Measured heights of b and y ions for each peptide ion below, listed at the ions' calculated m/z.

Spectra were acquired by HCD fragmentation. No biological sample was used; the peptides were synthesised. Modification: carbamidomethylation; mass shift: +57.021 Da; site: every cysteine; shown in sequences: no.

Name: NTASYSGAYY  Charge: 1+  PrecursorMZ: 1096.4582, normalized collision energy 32
<pre>
  182.081[4] (y1)
  216.098[100] (b2)
  287.135[25] (b3)
  345.145[28] (y2)
  374.167[20] (b4)
  537.230[6] (b5)
  752.321[5] (b8)
</pre>

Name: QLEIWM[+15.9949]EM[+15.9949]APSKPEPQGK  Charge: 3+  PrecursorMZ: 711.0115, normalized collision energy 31
<pre>
  147.113[15] (y1)
  204.134[34] (y2)
  242.150[42] (b2)
  328.174[4] (y6^2)
  332.193[5] (y3)
  371.193[43] (b3)
  429.246[93] (y4)
  484.264[39] (y9^2)
  519.783[13] (y10^2)
  593.300[18] (y11^2)
  655.341[87] (y6)
  657.822[34] (y12^2)
  670.356[3] (b5)
  731.339[74] (y13^2)
  783.436[11] (y7)
  824.379[86] (y14^2)
  870.468[11] (y8)
  880.921[21] (y15^2)
  945.442[22] (y16^2)
  946.434[13] (b7)
  967.521[100] (y9)
  1001.984[4] (y17^2)
  1038.558[29] (y10)
  1185.593[12] (y11)
  1314.636[14] (y12)
  1461.671[3] (y13)
</pre>

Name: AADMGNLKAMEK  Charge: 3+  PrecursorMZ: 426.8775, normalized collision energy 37
<pre>
  143.081[92] (b2)
  147.113[85] (y1)
  258.108[21] (b3)
  276.155[38] (y2)
  360.210[5] (y6^2)
  407.196[43] (y3)
  417.231[8] (y7^2)
  445.742[30] (y8^2)
  478.233[100] (y4)
  511.262[18] (y9^2)
  568.776[6] (y10^2)
  606.328[64] (y5)
  719.412[29] (y6)
  801.392[3] (b8)
  833.455[11] (y7)
  890.476[47] (y8)
  1021.517[3] (y9)
  1136.544[2] (y10)
</pre>

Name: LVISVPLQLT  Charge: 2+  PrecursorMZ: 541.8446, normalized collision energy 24
<pre>
  120.066[18] (y1)
  213.160[51] (b2)
  233.150[34] (y2)
  326.244[14] (b3)
  361.208[8] (y3)
  413.276[11] (b4)
  512.344[25] (b5)
  571.345[100] (y5)
  609.397[3] (b6)
  670.413[4] (y6)
  722.481[5] (b7)
  757.445[3] (y7)
  850.540[18] (b8)
  870.529[10] (y8)
  963.624[2] (b9)
</pre>